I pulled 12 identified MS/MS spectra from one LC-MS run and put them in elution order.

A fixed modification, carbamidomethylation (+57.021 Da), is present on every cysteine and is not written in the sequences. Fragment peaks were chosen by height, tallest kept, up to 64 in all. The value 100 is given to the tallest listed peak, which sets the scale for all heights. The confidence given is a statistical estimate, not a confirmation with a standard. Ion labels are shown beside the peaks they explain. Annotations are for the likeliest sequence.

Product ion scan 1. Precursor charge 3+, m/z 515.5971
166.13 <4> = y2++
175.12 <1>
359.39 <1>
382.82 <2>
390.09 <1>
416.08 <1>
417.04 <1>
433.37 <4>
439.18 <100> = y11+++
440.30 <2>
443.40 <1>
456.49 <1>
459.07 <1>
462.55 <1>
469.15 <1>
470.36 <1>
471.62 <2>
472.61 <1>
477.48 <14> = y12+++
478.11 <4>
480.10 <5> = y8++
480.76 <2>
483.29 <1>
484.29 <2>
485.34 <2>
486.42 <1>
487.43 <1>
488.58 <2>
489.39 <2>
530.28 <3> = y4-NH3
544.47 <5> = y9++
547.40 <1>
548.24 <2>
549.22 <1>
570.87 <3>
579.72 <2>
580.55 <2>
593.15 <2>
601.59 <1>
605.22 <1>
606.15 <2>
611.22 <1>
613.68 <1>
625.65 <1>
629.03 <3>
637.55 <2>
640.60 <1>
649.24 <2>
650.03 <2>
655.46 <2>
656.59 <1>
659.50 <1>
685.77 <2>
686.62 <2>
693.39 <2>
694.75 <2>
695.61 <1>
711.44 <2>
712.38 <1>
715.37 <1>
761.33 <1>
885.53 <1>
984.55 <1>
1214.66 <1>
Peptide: DDAREQLGISERR
Confidence in the match: strong, 90%

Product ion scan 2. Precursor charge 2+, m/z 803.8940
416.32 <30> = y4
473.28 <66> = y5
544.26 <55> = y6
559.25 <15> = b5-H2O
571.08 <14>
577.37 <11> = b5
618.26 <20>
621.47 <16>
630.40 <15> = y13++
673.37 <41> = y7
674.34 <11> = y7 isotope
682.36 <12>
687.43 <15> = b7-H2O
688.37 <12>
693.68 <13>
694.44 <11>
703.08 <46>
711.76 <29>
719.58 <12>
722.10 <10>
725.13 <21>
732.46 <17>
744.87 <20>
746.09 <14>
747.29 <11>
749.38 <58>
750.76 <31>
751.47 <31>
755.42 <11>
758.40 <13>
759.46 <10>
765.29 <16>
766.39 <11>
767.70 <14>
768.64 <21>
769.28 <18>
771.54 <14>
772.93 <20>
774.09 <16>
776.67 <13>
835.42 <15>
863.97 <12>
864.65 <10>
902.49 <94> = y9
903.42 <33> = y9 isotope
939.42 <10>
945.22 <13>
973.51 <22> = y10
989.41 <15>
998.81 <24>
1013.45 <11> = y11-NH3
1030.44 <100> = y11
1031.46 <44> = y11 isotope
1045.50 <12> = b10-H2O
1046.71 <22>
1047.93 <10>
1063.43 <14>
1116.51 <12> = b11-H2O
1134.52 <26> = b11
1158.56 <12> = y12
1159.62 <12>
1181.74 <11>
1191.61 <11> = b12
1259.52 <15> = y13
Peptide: IAYTQGATQEAGPGSR
Confidence in the match: very strong, 99%

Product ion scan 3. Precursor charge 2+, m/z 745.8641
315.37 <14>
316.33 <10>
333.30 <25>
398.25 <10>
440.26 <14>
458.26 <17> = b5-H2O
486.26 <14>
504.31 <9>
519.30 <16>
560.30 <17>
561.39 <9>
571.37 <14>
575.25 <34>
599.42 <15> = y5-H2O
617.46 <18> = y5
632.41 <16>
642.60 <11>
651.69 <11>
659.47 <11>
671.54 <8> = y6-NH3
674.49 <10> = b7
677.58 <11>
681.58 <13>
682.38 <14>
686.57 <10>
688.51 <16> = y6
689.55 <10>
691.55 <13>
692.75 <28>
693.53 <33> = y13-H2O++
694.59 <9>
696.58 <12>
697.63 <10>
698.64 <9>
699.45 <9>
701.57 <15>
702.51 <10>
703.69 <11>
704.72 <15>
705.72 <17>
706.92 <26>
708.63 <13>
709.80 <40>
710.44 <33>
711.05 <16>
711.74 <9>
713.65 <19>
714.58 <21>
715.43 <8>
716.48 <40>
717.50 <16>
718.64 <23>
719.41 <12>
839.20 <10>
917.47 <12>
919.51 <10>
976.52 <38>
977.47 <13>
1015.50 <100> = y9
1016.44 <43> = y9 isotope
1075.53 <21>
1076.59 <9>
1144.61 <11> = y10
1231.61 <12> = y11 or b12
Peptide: STASEPTEAEVELK
Confidence in the match: very strong, 99%

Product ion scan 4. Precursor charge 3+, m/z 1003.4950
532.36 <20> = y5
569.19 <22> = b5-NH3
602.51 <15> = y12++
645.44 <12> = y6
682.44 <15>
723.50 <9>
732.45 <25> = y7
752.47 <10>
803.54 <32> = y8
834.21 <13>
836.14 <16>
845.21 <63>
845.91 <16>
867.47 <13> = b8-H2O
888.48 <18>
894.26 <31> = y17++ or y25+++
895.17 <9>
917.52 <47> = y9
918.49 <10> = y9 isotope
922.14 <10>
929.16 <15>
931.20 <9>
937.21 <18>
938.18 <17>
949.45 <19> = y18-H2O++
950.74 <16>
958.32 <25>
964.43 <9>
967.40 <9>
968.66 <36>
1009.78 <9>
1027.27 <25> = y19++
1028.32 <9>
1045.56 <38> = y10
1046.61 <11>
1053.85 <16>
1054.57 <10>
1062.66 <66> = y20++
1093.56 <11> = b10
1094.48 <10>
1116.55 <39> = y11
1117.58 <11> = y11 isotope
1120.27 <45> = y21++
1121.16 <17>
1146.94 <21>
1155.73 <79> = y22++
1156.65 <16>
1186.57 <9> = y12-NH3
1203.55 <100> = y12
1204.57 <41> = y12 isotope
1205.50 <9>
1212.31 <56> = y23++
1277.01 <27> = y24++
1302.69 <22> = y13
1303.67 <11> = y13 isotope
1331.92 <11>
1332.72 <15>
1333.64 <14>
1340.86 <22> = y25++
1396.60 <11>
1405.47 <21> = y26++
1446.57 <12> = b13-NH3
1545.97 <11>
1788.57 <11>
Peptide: QAEQELADAHEQLNEVSAQNASISAAKR
Confidence in the match: very strong, 99%

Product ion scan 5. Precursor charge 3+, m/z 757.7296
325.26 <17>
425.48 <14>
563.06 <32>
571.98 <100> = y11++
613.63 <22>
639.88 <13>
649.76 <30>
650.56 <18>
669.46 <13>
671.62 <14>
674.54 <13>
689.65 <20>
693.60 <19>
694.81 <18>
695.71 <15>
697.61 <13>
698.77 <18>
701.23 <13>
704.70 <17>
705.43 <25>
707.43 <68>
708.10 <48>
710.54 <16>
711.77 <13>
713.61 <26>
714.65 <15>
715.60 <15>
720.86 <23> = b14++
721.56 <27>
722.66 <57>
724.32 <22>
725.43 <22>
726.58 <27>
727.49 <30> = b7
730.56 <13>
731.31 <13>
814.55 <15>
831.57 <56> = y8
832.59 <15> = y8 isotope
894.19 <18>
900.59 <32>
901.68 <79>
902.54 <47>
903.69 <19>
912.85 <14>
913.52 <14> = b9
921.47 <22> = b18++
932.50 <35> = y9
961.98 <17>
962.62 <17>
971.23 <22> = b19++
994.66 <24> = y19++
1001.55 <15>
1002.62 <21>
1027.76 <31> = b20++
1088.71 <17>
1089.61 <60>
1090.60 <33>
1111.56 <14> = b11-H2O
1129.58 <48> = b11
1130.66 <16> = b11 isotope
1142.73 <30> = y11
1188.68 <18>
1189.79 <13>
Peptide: VLAVNTEGESEPLTGEQSVIAK
Confidence in the match: strong, 90%

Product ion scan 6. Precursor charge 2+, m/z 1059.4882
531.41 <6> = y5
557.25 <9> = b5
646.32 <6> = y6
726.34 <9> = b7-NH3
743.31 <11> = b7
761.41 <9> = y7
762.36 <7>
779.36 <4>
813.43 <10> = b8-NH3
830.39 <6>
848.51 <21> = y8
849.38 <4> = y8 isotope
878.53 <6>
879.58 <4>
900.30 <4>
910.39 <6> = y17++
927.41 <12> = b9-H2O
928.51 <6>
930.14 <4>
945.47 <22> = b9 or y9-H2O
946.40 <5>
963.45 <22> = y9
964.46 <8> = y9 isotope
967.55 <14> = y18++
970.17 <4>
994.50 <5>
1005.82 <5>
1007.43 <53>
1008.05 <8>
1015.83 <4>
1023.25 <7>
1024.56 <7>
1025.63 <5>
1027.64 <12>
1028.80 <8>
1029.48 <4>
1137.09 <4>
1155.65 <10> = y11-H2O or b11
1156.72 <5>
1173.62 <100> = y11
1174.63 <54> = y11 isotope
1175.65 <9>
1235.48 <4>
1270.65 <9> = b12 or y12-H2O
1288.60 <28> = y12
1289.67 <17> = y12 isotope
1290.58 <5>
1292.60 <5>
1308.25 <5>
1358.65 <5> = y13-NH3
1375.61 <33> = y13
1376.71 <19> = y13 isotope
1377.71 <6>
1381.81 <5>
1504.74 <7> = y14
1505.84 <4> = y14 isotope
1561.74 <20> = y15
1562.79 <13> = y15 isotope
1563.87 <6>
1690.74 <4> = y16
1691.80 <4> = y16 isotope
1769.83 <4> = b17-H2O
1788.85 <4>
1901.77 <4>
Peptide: AINEEGESDPLDSDDSIIAK
Confidence in the match: very strong, 99%

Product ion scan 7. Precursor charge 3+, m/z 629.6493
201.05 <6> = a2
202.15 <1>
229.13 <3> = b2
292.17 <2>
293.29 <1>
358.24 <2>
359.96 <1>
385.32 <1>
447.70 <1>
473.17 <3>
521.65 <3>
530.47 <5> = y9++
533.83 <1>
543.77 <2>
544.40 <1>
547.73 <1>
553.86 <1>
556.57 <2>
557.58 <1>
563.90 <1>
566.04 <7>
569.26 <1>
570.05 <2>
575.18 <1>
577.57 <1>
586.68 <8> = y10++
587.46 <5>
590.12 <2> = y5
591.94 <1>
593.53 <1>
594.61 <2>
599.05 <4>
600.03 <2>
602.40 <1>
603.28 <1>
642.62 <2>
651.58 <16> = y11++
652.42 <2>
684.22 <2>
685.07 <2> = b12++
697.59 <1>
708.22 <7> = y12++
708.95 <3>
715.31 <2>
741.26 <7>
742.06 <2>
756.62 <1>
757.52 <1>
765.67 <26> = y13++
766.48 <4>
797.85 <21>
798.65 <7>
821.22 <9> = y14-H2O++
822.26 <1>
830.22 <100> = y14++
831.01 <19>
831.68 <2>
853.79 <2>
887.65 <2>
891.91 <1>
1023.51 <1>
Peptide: DIEDLELNVQKAEQDK
Confidence in the match: very strong, 99%

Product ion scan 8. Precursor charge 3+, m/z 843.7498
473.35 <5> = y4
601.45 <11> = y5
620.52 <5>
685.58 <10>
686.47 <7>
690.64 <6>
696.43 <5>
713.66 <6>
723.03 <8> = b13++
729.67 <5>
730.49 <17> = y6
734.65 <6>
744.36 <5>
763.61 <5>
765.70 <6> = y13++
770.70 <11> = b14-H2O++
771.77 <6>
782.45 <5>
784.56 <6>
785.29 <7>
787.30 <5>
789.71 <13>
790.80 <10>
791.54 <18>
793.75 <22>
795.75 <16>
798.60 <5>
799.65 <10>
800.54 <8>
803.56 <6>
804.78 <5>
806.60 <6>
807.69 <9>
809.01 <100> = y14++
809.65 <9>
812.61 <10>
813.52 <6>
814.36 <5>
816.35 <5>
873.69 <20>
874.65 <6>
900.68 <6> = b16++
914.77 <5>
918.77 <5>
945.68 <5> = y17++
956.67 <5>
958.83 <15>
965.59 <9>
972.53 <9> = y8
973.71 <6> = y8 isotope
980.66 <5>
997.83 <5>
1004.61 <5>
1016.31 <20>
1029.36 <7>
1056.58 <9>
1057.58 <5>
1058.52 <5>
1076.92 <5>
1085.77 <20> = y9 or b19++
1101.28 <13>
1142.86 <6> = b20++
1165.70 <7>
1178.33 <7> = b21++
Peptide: TVEFYADSSKQTSIEIEQLNAR
Confidence in the match: strong, 90%

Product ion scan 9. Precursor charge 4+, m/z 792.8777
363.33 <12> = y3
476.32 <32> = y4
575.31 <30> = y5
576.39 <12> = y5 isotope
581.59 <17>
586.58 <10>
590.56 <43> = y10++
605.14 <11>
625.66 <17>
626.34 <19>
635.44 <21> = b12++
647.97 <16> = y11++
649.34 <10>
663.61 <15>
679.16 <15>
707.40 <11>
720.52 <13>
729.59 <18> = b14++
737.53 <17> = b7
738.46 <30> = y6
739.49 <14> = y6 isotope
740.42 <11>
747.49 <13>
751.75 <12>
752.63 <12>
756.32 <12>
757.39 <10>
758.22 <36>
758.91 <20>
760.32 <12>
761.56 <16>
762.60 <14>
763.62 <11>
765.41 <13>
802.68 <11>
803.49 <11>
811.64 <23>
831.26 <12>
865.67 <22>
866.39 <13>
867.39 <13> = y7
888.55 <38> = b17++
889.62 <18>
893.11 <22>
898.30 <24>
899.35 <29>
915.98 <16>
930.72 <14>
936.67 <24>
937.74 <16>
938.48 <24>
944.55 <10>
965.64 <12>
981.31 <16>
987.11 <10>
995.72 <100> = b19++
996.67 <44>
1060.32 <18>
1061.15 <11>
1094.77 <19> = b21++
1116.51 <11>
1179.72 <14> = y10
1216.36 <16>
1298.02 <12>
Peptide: TDKHPASNFGDVSTFGNVDPTNEYVISTR
Confidence in the match: very strong, 99%

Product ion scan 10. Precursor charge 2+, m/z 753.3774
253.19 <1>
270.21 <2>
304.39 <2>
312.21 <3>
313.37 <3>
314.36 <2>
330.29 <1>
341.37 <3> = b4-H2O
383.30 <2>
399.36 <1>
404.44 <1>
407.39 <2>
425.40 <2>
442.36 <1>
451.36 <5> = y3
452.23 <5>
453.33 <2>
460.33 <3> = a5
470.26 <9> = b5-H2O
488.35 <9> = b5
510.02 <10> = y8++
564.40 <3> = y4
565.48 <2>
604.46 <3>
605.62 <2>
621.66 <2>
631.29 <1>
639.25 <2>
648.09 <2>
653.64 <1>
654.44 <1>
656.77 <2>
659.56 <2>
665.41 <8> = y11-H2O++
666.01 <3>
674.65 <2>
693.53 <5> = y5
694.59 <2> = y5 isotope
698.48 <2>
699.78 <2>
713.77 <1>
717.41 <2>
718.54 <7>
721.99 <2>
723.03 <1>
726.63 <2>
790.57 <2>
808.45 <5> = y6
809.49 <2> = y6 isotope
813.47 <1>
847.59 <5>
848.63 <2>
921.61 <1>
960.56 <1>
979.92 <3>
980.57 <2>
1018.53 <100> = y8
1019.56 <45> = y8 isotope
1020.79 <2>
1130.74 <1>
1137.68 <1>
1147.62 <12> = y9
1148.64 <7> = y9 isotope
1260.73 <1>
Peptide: ASSLEPLDELFER
Confidence in the match: very strong, 99%

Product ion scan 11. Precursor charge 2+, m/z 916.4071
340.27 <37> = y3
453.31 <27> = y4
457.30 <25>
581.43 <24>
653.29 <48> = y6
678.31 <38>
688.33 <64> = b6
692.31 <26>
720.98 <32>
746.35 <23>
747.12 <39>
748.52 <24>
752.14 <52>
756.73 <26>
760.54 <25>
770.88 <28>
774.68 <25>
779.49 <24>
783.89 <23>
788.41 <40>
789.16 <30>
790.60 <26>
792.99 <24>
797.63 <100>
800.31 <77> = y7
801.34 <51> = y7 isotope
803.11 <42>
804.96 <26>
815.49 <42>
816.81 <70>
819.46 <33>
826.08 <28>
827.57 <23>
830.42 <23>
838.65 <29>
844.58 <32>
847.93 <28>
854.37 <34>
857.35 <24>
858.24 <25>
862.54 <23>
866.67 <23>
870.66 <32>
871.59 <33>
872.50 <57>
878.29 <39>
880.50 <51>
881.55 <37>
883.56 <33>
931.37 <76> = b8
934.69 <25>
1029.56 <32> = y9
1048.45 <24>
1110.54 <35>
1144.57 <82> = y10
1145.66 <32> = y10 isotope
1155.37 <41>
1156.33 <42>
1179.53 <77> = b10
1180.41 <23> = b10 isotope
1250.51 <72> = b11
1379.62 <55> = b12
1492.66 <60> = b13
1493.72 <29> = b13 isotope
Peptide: AICDDLDQTFAELTGY
Confidence in the match: very strong, 99%

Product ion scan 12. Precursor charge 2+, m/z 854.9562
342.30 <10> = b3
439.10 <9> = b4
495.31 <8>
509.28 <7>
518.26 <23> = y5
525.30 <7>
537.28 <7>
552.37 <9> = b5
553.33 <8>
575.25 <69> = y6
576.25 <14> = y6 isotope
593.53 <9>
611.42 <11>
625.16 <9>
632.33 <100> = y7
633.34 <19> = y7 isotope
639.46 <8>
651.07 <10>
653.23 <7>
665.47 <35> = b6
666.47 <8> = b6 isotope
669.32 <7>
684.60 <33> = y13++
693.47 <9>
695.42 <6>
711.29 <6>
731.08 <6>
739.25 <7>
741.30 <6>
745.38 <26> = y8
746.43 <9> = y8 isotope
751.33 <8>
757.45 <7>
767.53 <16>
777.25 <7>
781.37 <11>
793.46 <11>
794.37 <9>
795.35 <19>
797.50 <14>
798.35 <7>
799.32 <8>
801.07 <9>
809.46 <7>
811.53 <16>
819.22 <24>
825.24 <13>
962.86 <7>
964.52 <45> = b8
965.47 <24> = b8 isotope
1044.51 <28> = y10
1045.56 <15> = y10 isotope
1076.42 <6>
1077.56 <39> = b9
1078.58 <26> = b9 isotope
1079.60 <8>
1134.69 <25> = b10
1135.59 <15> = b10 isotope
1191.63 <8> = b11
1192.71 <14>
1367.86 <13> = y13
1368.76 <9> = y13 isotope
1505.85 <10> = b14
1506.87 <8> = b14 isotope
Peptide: [+42.0106]-ADIPIIWILGGPGCGK
Confidence in the match: very strong, 99%

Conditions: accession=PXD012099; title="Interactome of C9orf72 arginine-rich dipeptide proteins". Organism of origin: Drosophila melanogaster. Sample details: material: brain (adult neurons); genotype: elavGS-driven polyPR (90-100 repeats) with GSTAP tag; treatment: bait: polyPR; extract: tandem affinity purification (GSTAP). The protein sample was treated with trypsin for digestion. Run on LTQ Orbitrap Velos, fragmented with CID. The fragment scans are low resolution (about ±0.5 m/z).